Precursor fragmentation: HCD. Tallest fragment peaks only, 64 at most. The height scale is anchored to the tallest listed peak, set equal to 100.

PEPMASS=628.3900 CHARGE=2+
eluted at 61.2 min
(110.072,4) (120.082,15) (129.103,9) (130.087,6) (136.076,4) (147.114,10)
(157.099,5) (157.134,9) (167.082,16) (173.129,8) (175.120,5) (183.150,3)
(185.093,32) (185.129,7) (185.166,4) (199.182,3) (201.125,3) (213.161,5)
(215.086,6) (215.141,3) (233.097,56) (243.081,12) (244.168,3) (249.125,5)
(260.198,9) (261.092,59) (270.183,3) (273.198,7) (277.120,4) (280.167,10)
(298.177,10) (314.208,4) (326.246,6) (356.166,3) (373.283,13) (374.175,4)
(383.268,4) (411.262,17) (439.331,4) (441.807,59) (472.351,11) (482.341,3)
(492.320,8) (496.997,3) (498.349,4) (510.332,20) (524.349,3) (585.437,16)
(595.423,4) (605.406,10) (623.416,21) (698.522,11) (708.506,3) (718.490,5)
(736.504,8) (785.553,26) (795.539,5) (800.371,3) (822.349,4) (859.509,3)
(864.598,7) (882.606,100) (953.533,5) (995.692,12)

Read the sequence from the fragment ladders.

Precursor: m/z 628.3900; charge: 2+; neutral mass: 1254.765 Da.

y fragments, read from the C-terminus, starting with one water and one proton (19.018):
y1 147.114: +128.096 = K
y2 260.198: +113.084 = L/I
y3 373.283: +113.085 = L/I
y4 472.351: +99.068 = V
y5 585.437: +113.086 = L/I
y6 698.522: +113.085 = L/I
y7 785.553: +87.031 = S
y8 882.606: +97.053 = P
y9 995.692: +113.086 = L/I
The whole peptide (MH+) lies 260.08 above the last y ion, matching possibly E + M (order not shown)

From a start of one proton (1.007), the b ions read from the N-terminal end:
b2 261.092: +260.085 = possibly E + M (order not shown)
b3 374.175: +113.083 = L/I

Reading, N- to C-terminus: [gap 260.085]LPSLLVLLK (unresolved stretches are given as masses). L is written for L/I.

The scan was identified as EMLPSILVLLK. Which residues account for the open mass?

Gap 260.085 -> EM (260.083)
Peptide mass: 1254.762 Da (calculated).

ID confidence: very strong, 99%
Peak annotations: [(147.114, "y1"), (260.198, "y2"), (373.283, "y3"), (472.351, "y4"), (585.437, "y5"), (698.522, "y6"), (785.553, "y7"), (882.606, "y8"), (441.807, "y8++"), (995.692, "y9"), (498.349, "y9++"), (261.092, "b2"), (374.175, "b3"), (129.103, "y1-H2O"), (130.087, "y1-NH3"), (864.598, "y8-H2O"), (243.081, "b2-H2O"), (356.166, "b3-H2O"), (233.097, "a2"), (157.099, "int(PS-CO)"), (167.082, "int(PS-H2O)"), (173.129, "int(SI-CO)"), (185.093, "int(PS)"), (185.166, "int(LV-CO)"), (201.125, "int(SI)"), (213.161, "int(LV)"), (280.167, "int(LPS-H2O)"), (298.177, "int(LPS)"), (314.208, "int(SIL)"), (326.246, "int(ILV)"), (411.262, "int(LPSI)"), (439.331, "int(ILVL)"), (510.332, "int(PSILV)"), (623.416, "int(PSILVL)")]